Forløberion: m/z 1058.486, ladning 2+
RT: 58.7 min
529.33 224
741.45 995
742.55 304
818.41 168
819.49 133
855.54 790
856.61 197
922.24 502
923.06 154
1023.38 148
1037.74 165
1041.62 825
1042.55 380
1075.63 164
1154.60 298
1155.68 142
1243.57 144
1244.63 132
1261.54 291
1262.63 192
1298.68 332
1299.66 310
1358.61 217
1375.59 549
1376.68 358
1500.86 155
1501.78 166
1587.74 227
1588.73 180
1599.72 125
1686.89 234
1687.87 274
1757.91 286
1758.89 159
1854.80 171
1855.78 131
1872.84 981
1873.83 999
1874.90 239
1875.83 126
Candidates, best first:
1. C(+71.04)VGVGESDGSIWNPDGIDPK	leaning
Measured neutral mass: 2114.957 Da
Annotation: 529.33 y5; 741.45 y7; 742.55 y7 13C; 818.41 b8; 855.54 y8; 856.61 y8 13C; 922.24 y18(2+); 1041.62 y9; 1042.55 y9 13C; 1075.63 b11; 1154.60 y10; 1155.68 y10 13C; 1243.57 b12-18; 1244.63 b12-18 13C; 1261.54 b12; 1262.63 b12 13C; 1298.68 y12; 1299.66 y12 13C; 1358.61 b13-17; 1375.59 b13; 1376.68 b13 13C; 1500.86 y14; 1501.78 y14 13C; 1587.74 b15; 1588.73 b15 13C; 1686.89 y16; 1687.87 y16 13C; 1757.91 b17; 1758.89 b17 13C; 1854.80 b18-18; 1855.78 b18-18 13C; 1872.84 b18; 1873.83 b18 13C

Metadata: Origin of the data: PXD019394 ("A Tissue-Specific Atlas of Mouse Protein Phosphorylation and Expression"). Sample source (organism): Mus musculus. Sample conditions: run type: fraction series; material: brain; extract: whole proteome, in-gel tryptic digest; fraction: 7. For digestion, trypsin was used. Tandem mass spectra were obtained on LTQ Orbitrap by means of CID fragmentation. Fragment tolerance: 0.5 m/z.